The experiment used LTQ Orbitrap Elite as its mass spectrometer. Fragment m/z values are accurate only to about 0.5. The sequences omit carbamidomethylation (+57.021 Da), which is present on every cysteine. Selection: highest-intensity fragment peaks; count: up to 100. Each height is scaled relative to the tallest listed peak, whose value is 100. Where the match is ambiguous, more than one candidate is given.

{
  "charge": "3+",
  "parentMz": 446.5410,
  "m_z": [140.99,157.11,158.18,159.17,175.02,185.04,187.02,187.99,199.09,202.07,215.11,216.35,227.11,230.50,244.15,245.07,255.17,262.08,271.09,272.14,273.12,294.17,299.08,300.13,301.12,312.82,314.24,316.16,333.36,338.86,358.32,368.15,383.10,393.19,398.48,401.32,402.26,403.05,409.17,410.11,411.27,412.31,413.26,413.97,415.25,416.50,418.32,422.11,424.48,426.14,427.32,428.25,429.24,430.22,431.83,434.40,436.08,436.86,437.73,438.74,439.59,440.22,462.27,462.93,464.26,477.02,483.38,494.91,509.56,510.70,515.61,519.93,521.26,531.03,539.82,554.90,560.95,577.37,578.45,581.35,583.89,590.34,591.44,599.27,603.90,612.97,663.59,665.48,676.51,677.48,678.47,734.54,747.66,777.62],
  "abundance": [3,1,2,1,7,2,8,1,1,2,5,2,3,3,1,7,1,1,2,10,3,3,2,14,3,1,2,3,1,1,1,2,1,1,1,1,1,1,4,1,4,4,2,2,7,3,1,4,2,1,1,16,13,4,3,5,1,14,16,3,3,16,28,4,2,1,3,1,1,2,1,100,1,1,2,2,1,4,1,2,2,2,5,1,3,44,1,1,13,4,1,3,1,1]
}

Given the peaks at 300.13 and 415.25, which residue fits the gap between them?
The gap comes to 115.12. The residue that fits is aspartate (D), residue mass 115.03.

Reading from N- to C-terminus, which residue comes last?
It is arginine (R).

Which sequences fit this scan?
LWDVRDSMCR (confidence 99%)

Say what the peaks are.
y1	175.02
a2	272.14
b2	300.13
b3	415.25
b7++	436.86
y7++	462.27
y8++	519.93
y9++	612.97

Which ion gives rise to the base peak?
The peak at m/z 519.93 is y8++: the last 8 residues (DVRDSMCR), charge 2+.

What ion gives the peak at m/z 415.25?
The ion b3 accounts for m/z 415.25: the first 3 residues (LWD), charge 1+.

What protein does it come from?
Guanine nucleotide-binding protein G(I)/G(S)/G(T) subunit beta-2 (Gnb2, P62880), residues 210 to 219.

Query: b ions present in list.
b2, b3 and b7.